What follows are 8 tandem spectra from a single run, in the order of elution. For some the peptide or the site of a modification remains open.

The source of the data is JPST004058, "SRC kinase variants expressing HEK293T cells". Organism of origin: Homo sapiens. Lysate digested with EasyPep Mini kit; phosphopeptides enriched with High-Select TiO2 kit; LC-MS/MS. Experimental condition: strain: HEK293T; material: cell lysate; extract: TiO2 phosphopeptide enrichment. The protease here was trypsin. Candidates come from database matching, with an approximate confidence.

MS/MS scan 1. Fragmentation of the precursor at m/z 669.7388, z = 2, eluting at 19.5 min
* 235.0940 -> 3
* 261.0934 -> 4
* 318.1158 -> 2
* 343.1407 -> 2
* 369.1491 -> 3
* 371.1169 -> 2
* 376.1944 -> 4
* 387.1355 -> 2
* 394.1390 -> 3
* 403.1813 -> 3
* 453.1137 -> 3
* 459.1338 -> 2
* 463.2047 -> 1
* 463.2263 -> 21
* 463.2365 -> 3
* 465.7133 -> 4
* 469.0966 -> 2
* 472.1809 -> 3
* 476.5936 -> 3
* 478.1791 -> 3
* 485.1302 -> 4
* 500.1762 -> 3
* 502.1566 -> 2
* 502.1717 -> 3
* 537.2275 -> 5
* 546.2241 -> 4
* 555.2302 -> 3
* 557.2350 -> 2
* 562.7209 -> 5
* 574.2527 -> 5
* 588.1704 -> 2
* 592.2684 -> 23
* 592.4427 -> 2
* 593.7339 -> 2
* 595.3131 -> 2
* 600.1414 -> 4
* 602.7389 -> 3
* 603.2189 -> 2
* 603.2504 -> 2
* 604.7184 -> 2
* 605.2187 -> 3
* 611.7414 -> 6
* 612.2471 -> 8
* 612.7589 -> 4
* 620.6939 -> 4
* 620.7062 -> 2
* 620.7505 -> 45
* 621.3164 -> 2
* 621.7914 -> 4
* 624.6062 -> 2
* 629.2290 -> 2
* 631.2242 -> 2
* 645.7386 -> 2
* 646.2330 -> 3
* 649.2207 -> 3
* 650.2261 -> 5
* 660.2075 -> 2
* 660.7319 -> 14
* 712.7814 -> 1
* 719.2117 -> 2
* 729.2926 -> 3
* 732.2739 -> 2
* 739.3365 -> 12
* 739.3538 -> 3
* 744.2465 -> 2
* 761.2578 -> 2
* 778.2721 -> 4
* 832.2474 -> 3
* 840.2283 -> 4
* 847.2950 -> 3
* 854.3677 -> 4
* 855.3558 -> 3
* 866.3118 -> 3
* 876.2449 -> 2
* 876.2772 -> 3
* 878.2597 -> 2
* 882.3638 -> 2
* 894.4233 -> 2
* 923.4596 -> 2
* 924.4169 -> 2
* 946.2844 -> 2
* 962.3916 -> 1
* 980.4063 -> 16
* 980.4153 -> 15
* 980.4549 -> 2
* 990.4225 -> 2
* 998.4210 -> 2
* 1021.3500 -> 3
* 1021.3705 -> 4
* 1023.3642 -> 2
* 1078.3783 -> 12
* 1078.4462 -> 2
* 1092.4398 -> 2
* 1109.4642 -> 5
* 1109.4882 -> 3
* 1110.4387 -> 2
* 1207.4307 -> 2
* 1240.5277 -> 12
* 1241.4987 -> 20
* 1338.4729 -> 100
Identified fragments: 1338.4729 [prec]; 620.7505 [prec-H3PO4^2]; 592.2684 [y(6)]; 463.2263 [y(5)]; 980.4063 [y(10)-H3PO4]; 660.7319 [prec-H2O^2]; 1078.3783 [y(10)]; 739.3365 [y(7)]; 1109.4642 [y(11)-H3PO4]; 574.2527 [y(6)-H2O]; 778.2721 [b(7)-H3PO4]; 600.1414 [b(5)]; 854.3677 [y(8)]; 261.0934 [b(2)]; 1021.3705 [y(9)]; 376.1944 [y(4)]; 502.1717 [y(9)-H2O^2]; 649.2207 [b(6)-H3PO4]; 555.2302 [y(11)-H3PO4^2]; 318.1158 [b(3)]; 469.0966 [int EGS[+79.9663]D]; 387.1355 [b(4)-H3PO4]; 502.1566 [b(5)-H3PO4]; 1207.4307 [y(11)]; 876.2449 [b(7)]
Proposed sequence: MEGS[+79.9663]DFESSGGR (99%)

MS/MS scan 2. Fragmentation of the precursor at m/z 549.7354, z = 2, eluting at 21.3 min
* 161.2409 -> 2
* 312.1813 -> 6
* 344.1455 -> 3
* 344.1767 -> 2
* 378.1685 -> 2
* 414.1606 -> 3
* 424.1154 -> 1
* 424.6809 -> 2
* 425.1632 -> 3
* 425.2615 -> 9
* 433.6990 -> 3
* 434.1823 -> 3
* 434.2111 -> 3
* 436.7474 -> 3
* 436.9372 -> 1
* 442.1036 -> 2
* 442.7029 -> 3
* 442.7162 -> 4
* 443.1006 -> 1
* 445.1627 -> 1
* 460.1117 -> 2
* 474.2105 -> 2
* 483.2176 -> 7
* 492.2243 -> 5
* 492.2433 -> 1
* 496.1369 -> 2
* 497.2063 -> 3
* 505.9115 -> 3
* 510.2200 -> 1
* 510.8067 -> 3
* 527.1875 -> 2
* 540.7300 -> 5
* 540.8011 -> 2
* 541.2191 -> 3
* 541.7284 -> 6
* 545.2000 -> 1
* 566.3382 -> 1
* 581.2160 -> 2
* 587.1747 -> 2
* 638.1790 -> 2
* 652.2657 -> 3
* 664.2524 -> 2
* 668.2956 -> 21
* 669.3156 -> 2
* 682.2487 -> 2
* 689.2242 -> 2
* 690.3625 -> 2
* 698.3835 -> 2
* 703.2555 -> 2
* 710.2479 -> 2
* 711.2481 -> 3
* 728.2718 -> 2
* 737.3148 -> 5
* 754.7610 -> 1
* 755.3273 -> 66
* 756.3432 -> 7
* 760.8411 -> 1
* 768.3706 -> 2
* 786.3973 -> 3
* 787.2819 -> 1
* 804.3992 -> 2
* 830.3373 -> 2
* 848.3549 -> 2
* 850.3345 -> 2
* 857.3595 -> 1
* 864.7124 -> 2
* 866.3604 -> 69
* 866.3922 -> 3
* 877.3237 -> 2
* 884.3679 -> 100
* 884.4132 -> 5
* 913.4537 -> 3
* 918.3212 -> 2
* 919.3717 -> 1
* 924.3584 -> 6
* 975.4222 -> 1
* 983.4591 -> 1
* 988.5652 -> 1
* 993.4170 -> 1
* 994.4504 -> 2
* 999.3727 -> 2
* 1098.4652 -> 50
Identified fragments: 884.3679 [y(6)]; 866.3604 [y(6)-H2O]; 755.3273 [y(5)]; 1098.4652 [prec]; 668.2956 [y(4)]; 425.2615 [y(3)]; 483.2176 [y(7)-H2O^2]; 312.1813 [y(2)]; 924.3584 [b(7)]; 737.3148 [y(5)-H2O]; 492.2243 [y(7)^2]; 540.7300 [prec-H2O^2]; 434.1823 [y(6)-NH3^2]; 541.2191 [prec-NH3^2]; 344.1455 [b(3)]; 378.1685 [y(5)^2]; 442.1036 [int ESY[+79.9663]-H2O]; 460.1117 [int ESY[+79.9663]]; 581.2160 [int SY[+79.9663]IH]; 787.2819 [b(6)]; 983.4591 [y(7)]
Proposed sequence: DVESY[+79.9663]IHR (99%)

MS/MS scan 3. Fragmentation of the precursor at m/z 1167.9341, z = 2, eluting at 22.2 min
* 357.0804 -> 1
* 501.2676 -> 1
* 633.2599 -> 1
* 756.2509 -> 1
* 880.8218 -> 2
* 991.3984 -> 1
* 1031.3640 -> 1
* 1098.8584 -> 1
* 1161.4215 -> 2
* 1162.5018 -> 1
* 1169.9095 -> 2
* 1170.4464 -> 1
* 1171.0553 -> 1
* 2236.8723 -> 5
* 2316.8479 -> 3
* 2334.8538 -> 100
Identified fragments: 2334.8538 [prec]; 880.8218 [b(16)-H2O^2]; 357.0804 [y(3)]; 1031.3640 [y(9)]; 756.2509 [y(7)-NH3]
Proposed sequence: RSGPTDDGEEEMEEDTVTNGS[+79.9663] (40%); RSGPTDDGEEEMEEDT[+79.9663]VTNGS (5%); RS[+79.9663]GPTDDGEEEMEEDTVTNGS (5%)

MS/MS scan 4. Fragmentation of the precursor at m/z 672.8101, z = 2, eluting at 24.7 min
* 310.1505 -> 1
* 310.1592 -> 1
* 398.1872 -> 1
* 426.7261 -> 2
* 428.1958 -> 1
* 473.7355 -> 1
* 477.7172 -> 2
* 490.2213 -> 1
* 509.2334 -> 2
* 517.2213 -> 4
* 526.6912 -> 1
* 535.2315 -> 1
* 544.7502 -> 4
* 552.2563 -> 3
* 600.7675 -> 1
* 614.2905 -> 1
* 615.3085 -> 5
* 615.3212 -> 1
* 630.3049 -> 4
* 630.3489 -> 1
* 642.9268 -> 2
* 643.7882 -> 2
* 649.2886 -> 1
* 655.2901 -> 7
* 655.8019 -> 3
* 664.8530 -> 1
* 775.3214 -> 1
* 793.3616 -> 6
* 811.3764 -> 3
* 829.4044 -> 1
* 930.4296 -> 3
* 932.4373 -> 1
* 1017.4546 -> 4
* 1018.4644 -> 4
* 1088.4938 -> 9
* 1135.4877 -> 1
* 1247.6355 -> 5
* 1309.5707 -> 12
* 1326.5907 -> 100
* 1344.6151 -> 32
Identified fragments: 1344.6151 [prec]; 1088.4938 [y(8)]; 793.3616 [y(5)]; 1018.4644 [y(7) M+1]; 544.7502 [y(8)^2]; 1017.4546 [y(7)]; 517.2213 [y(3)]; 630.3049 [y(4)]; 811.3764 [b(7)-NH3]; 552.2563 [b(5)]; 930.4296 [y(6)]; 509.2334 [y(7)^2]; 535.2315 [b(5)-NH3]; 310.1505 [b(3)-H2O]
Proposed sequence: QQASHYLY[+79.9663]VR (99%)

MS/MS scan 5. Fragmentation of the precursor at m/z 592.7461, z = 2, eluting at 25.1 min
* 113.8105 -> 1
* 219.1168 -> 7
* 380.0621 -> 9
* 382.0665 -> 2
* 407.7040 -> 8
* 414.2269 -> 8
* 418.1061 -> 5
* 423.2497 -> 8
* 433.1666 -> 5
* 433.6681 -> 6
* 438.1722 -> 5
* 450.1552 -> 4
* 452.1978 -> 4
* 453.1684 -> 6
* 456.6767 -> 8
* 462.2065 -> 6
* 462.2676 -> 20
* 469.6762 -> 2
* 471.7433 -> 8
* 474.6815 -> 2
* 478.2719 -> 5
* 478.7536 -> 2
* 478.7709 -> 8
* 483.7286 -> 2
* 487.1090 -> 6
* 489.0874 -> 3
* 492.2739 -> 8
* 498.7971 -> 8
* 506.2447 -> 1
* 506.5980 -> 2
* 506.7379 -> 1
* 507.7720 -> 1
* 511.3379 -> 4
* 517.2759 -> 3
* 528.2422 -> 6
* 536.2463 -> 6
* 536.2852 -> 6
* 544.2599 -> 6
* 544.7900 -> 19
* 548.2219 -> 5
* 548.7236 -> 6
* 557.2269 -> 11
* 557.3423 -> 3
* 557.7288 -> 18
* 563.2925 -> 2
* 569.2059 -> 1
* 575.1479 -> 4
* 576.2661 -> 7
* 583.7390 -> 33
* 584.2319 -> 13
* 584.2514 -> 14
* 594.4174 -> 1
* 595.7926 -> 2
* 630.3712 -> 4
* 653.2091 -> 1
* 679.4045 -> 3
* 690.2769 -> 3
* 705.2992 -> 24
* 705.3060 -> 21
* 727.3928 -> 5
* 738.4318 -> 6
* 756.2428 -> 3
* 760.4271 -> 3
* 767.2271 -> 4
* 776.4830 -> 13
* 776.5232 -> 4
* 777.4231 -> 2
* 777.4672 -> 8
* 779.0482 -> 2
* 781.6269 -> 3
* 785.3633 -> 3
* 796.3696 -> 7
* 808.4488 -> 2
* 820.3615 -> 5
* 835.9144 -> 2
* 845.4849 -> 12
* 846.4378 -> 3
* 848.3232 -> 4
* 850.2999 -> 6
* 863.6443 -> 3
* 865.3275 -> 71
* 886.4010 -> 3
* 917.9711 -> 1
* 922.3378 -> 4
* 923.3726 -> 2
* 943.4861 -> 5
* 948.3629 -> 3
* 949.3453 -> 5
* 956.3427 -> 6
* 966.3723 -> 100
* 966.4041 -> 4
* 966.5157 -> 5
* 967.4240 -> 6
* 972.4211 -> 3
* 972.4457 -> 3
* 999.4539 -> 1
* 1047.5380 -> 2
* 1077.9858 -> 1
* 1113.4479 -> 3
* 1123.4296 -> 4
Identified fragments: 966.3723 [y(7)]; 865.3275 [y(6)]; 583.7390 [prec-H2O^2]; 705.2992 [y(5)]; 462.2676 [y(4)]; 584.2319 [prec-NH3^2]; 557.2269 [y(8)^2]; 219.1168 [b(2)]; 433.6681 [y(6)^2 M+1]; 548.7236 [y(8)-H2O^2 M+1]; 433.1666 [y(6)^2]; 548.2219 [y(8)-H2O^2]; 949.3453 [y(7)-NH3]; 1113.4479 [y(8)]; 948.3629 [y(7)-H2O]; 474.6815 [y(7)-H2O^2]
Proposed sequence: AFTC[+57.0215]Y[+79.9663]SSLR (99%)

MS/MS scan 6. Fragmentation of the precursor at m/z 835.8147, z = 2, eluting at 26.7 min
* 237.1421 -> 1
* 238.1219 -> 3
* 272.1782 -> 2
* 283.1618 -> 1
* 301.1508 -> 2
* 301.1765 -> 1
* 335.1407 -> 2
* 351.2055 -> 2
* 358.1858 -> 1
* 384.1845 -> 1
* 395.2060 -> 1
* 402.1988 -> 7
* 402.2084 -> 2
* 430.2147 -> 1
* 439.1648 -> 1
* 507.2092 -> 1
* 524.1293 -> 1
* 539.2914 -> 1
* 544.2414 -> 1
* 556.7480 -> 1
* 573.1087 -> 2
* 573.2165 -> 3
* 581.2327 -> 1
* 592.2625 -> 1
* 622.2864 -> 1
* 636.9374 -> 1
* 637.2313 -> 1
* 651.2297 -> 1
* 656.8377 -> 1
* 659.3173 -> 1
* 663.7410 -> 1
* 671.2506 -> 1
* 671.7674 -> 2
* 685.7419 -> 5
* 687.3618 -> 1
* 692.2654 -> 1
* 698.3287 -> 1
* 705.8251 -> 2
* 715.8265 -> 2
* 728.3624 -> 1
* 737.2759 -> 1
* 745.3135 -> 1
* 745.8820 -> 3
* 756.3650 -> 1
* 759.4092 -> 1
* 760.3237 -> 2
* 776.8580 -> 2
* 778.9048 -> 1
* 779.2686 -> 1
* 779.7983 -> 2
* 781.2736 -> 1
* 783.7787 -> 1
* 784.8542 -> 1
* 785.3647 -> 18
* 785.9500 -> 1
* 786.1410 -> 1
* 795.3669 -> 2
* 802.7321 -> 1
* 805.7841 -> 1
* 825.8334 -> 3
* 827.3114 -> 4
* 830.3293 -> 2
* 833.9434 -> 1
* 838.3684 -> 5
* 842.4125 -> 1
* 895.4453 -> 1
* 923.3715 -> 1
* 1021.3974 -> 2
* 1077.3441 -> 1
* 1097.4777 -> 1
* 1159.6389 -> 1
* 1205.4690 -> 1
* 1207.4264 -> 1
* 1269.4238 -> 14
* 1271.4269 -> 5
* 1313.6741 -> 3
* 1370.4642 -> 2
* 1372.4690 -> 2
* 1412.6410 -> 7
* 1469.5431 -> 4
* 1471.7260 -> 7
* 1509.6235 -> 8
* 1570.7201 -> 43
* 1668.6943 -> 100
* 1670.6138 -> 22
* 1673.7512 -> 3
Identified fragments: 1670.6138 [prec]; 1269.4238 [y(9)]; 402.1988 [b(4)]; 685.7419 [y(10)^2]; 1469.5431 [y(11)]; 1021.3974 [b(9)]; 1370.4642 [y(10)]; 301.1508 [b(3)]; 745.3135 [b(7)]; 779.2686 [y(5)]; 384.1845 [b(4)-H2O]
Proposed sequence: NSVTPDMM[+15.9949]EEMY[+79.9663]K (70%); NSVTPDM[+15.9949]MEEMY[+79.9663]K (15%)

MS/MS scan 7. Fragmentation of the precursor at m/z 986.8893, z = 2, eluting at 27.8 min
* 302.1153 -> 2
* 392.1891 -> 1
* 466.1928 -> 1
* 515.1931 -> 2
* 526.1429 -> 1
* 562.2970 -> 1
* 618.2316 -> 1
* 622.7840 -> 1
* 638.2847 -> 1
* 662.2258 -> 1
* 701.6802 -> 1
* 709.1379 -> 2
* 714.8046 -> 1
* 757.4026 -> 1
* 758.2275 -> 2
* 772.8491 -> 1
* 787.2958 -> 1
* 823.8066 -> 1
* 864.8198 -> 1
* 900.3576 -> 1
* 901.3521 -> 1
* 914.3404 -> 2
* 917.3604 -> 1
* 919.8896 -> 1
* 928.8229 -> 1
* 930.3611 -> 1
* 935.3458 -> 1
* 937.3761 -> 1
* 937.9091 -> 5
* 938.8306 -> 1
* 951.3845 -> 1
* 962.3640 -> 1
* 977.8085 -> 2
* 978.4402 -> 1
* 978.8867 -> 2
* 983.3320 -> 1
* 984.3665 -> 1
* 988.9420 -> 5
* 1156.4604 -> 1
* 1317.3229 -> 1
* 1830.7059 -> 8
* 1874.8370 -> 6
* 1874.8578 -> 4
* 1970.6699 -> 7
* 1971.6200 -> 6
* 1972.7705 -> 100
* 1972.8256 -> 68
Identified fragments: 1972.7705 [prec]; 1830.7059 [y(14)]; 937.9091 [prec-H3PO4^2]; 515.1931 [b(5)]; 758.2275 [b(6)]; 787.2958 [y(12)^2]; 983.3320 [b(9)]; 951.3845 [y(15)^2]
Proposed sequence: AAPC[+57.0215]DY[+79.9663]GPAPAFY[+79.9663]REK (90%)

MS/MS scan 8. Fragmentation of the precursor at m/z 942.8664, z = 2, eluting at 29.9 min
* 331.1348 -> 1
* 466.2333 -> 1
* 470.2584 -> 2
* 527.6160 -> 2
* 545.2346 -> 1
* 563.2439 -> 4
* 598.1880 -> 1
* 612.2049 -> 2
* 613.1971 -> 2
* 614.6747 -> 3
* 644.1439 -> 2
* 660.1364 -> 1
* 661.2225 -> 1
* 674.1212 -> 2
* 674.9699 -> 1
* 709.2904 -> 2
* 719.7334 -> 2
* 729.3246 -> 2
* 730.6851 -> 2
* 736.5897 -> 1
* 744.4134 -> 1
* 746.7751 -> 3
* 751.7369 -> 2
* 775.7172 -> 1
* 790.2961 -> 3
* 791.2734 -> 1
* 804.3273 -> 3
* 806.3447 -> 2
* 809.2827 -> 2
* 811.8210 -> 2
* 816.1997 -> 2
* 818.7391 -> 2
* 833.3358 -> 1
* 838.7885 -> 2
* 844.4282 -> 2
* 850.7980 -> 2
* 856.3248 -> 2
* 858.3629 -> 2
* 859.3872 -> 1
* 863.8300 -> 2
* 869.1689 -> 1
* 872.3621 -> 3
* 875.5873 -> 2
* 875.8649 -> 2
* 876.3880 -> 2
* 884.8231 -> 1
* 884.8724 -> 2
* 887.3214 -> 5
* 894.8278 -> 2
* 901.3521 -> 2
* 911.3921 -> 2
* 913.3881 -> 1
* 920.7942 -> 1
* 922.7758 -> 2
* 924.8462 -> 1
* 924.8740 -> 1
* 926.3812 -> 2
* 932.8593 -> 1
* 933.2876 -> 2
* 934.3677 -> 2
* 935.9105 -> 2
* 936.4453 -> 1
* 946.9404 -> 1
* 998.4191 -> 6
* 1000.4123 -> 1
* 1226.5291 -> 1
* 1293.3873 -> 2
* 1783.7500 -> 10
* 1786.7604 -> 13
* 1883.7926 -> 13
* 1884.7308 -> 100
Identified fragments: 1884.7308 [prec]; 998.4191 [y(7)]; 887.3214 [b(8)]; 563.2439 [b(6)-H3PO4]; 790.2961 [y(12)^2]; 746.7751 [y(11)^2]; 911.3921 [y(6)]; 934.3677 [prec-NH3^2]; 876.3880 [b(9)-H3PO4]; 863.8300 [y(13)^2]; 470.2584 [y(3)]; 661.2225 [b(6)]
Proposed sequence: TGFSTS[+79.9663]PESPY[+79.9663]THWK (60%); TGFST[+79.9663]SPESPY[+79.9663]THWK (10%); TGFSTS[+79.9663]PESPYT[+79.9663]HWK (5%); TGFS[+79.9663]TSPESPY[+79.9663]THWK (5%)